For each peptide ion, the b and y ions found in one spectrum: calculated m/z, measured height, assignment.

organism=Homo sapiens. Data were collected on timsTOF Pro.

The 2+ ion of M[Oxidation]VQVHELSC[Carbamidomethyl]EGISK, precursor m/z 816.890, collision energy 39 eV
    247.111=65% b2
    375.170=11% b3
    474.238=66% b4
    533.293=52% y5
    611.297=31% b5
    740.340=40% b6
    780.356=11% y7
    853.424=20% b7
    893.440=50% y8
    940.456=100% b8
    1022.482=66% y9
    1100.486=20% b9
    1159.541=36% y10
    1229.529=13% b10
    1258.610=47% y11
    1286.550=40% b11

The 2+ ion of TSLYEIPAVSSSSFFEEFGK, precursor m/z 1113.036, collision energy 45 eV
    465.234=62% b4
    594.277=100% b5
    609.288=49% y5
    707.361=72% b6
    756.356=94% y6
    974.519=12% b9
    1235.615=45% b12
    1251.553=31% y11
    1518.711=14% y14

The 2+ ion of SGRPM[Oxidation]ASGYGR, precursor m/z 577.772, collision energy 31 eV
    301.162=100% b3
    452.225=69% y4
    539.257=78% y5
    610.294=84% y6
    616.287=68% b6
    757.330=62% y7
    760.341=39% b8
    854.383=11% y8
    980.425=28% b10